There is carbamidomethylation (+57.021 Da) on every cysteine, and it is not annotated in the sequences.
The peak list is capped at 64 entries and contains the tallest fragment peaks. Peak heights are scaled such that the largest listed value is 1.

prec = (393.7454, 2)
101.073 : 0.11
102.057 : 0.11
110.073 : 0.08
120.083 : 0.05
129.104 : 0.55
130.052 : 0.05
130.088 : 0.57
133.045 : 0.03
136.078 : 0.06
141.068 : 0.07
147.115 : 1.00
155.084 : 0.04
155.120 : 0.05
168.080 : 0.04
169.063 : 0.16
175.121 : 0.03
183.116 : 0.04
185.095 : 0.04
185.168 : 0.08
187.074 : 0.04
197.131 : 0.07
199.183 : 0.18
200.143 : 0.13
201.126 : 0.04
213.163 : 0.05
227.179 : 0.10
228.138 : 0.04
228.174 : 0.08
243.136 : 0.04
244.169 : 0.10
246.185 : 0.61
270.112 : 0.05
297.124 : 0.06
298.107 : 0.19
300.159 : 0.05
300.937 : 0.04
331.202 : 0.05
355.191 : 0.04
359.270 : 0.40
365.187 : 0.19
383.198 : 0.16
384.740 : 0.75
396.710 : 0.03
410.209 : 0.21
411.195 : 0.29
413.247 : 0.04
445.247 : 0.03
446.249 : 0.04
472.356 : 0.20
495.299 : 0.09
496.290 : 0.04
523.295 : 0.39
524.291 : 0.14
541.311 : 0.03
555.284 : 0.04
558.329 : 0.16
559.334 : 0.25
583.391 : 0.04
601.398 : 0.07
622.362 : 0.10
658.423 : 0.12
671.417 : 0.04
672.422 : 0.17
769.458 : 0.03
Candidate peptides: {"QGELLVK": 0.99}
Molecular formula: C35H63N9O11; Theoretical neutral mass: 785.4647 Da; Mass error: +14.7 ppm; Cleavages seen: 6 of 6; Precursor neutral mass: 785.476 Da; Order not fixed by the main ion series: none
Peak annotations: a1 101.073, imm(E) 102.057, y1-H2O 129.104, y1-NH3 130.088, y1 147.115, b2-H2O 168.080, b2-NH3 169.063, int LV-CO 185.168, int GE 187.074, int LL-CO 199.183, int LV 213.163, int LL 227.179, y2-H2O 228.174, int EL 243.136, y2 246.185, b3-H2O 297.124, b3-NH3 298.107, int GEL 300.159, y3 359.270, precursor-H2O^2 384.740, b4-H2O 410.209, b4-NH3 411.195, int GELL 413.247, y4 472.356, b5-H2O 523.295, b5 541.311, y5-H2O 583.391, y5 601.398, b6-H2O 622.362, y6 658.423

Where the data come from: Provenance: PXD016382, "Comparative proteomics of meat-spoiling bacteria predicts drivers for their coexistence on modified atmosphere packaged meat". Sample details: material: bacterial cells; medium: meat simulation medium; time: exponential growth phase. Digested with trypsin. Measured on Q Exactive HF-X (HCD).